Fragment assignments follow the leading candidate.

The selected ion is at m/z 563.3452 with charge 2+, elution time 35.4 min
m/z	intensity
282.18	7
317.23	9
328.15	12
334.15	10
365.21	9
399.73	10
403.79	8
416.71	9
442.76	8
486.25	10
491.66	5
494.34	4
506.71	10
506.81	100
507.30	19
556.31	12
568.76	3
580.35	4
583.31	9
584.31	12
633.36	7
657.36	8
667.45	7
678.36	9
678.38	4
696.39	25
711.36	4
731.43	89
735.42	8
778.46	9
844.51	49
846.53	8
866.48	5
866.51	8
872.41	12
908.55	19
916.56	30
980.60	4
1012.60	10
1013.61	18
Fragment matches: 731.43 is y7, 844.51 is y8 +L, 1012.60 is y10 +PA, 506.81 is y10(2+), 282.18 is b3 +IPA, 494.34 is b5 +LV, 696.39 is b7 +DS, 908.55 is b9 +LV, 678.38 is b7-H2O, 583.31 is int. PALVDS
Proposed sequence: IPALVDSLVAK [0.99]
Error: -4.1 ppm
Bond coverage: 6 of 10
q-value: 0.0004
Precursor neutral mass: 1124.676 Da
Residues whose order the peaks leave open: P2-A3, D6-S7, L8-V9, A10-K11

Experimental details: The sample analysed here came from Nicotiana benthamiana. Experimental condition: material: leaf; treatment: TurboID-EYFP-p14 (bait); extract: streptavidin enrichment of biotinylated proteins; dose: 200 µM biotin; time: 40 h post-infiltration plus 6 h biotin; method: timsTOF Pro 2, DDA. Enzyme used for proteolysis: trypsin.